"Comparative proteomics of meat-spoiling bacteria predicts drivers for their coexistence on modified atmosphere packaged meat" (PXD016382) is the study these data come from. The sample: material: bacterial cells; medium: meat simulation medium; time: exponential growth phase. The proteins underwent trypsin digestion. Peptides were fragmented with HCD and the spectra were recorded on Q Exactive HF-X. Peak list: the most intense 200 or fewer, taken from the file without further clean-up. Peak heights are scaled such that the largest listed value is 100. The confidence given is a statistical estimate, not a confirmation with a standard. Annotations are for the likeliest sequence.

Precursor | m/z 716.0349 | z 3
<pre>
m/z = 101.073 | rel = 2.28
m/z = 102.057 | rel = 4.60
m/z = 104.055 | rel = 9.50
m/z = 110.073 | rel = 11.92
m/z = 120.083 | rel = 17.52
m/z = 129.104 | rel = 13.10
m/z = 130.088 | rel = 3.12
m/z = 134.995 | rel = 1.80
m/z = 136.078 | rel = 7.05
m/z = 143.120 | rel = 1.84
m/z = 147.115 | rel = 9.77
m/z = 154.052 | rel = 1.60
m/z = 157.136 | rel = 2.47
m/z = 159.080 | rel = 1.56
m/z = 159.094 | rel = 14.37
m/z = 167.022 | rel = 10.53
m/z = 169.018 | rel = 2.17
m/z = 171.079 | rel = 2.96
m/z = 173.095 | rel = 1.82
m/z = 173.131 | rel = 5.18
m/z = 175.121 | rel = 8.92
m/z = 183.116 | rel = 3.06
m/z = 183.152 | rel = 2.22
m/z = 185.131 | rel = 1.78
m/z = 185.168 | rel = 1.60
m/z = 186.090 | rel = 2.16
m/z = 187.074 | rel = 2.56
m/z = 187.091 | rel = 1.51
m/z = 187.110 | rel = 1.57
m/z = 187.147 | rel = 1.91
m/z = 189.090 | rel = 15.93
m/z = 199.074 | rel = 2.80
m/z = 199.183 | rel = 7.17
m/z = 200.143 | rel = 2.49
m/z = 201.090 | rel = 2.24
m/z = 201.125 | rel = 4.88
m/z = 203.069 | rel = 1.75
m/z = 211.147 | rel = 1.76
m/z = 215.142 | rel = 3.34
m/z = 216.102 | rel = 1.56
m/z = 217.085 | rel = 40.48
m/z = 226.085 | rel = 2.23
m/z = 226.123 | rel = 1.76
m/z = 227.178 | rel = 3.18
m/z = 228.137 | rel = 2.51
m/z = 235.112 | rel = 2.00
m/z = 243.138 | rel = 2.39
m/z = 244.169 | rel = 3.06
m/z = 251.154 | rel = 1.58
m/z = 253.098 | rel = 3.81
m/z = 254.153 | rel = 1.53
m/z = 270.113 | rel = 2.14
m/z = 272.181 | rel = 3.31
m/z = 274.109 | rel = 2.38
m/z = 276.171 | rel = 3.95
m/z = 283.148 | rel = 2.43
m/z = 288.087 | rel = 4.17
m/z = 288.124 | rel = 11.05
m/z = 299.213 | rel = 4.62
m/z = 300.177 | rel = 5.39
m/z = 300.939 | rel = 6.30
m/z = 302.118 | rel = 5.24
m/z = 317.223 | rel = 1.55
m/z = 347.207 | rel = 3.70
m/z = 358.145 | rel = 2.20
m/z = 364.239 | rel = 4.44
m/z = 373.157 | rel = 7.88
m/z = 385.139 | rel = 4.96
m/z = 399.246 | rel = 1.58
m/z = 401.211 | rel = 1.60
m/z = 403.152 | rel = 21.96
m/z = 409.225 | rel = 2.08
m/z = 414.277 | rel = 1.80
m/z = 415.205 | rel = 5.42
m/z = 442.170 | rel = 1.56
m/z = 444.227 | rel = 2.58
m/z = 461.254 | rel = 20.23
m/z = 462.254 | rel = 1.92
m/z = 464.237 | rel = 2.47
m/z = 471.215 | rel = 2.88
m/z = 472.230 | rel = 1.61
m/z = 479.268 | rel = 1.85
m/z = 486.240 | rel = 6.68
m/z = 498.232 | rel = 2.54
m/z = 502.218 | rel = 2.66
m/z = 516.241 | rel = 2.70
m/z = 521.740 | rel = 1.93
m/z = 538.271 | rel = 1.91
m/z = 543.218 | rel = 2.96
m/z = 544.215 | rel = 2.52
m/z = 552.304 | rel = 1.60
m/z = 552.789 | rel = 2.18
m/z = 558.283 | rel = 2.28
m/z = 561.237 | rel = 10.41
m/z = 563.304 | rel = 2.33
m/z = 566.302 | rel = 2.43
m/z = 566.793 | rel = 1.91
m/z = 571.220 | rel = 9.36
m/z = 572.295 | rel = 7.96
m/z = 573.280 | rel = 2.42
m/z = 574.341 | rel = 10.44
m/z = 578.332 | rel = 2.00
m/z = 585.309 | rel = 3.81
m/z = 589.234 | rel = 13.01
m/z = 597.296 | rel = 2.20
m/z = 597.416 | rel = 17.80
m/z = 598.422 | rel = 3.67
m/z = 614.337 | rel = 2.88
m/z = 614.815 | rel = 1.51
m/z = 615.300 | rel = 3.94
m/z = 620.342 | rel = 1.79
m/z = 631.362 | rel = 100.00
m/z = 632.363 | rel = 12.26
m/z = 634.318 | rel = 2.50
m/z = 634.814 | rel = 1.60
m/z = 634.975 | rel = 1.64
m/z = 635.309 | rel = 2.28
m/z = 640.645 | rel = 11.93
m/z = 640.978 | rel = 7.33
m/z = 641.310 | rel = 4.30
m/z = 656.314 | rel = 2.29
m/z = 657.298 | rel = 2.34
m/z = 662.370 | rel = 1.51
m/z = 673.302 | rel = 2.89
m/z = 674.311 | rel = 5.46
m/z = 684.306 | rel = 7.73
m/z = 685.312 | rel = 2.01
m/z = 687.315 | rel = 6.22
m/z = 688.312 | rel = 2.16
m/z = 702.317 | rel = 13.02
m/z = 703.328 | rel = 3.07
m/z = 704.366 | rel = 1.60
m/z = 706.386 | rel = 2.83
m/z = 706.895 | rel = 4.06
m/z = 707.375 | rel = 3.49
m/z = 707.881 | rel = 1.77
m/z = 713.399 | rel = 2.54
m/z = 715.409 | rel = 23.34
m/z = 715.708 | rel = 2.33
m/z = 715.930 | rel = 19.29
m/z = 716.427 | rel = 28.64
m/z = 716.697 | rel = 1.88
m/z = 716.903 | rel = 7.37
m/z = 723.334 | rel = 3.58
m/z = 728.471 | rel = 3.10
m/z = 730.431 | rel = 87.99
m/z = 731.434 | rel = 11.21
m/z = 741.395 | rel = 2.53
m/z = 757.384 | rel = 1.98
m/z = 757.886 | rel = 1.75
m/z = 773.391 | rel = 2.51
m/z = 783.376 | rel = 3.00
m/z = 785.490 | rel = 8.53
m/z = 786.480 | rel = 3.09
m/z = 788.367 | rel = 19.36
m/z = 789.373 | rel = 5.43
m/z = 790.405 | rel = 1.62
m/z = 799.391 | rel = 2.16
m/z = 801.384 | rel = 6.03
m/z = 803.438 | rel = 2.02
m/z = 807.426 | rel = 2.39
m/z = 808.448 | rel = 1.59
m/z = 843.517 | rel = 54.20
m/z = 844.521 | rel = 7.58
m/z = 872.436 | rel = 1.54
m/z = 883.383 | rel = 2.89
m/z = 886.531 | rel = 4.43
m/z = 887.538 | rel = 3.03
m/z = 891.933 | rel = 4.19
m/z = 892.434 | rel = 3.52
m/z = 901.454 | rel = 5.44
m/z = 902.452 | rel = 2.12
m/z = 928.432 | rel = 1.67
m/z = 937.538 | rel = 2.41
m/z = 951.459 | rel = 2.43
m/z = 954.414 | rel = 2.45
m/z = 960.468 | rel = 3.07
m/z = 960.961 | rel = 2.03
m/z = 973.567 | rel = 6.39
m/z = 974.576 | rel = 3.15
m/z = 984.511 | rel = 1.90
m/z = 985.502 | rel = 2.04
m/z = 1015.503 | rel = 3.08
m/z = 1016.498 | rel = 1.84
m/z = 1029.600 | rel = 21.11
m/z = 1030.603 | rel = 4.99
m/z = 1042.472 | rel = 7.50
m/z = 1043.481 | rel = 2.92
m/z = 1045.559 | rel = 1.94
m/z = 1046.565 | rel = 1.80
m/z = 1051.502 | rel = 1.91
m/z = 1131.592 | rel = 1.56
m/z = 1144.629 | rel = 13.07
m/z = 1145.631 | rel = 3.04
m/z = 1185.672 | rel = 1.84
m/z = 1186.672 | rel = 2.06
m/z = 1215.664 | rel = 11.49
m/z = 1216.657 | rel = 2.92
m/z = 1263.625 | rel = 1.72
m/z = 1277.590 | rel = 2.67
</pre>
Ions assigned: 175.121 (y1), 409.225 (y3), 572.295 (y4), 687.315 (y5), 788.367 (y6), 901.454 (y7), 1015.503 (y8), 1277.590 (y10), 891.933 (y14²⁺), 960.468 (y15²⁺), 640.645 (y15³⁺), 227.178 (b2), 364.239 (b3), 479.268 (b4), 578.332 (b5), 741.395 (b6), 1131.592 (b9), 566.302 (b9²⁺), 573.280 (y9-NH3²⁺), 951.459 (y15-H2O²⁺), 461.254 (b4-H2O), 614.815 (b10-NH3²⁺), 199.183 (a2), 110.073 (imm(H)), 120.083 (imm(F)), 136.078 (imm(Y)), 462.254 (b4-H2O 13C), 640.978 (y15³⁺ 13C), 641.310 (y15³⁺ 13C2), 789.373 (y6 13C), 892.434 (y14²⁺ 13C), 902.452 (y7 13C), 960.961 (y15²⁺ 13C), 1016.498 (y8 13C)
Call: LLHDVYKDFNITDYSFR (prob. 90%)
Chemical formula: C100H144N24O29
Theoretical neutral mass: 2145.0531 Da
Error: +13.9 ppm
Intensity explained: 16%
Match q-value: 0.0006
Taxon: Brochothrix thermosphacta
Order not fixed by the main ion series: D8-F9, S15-F16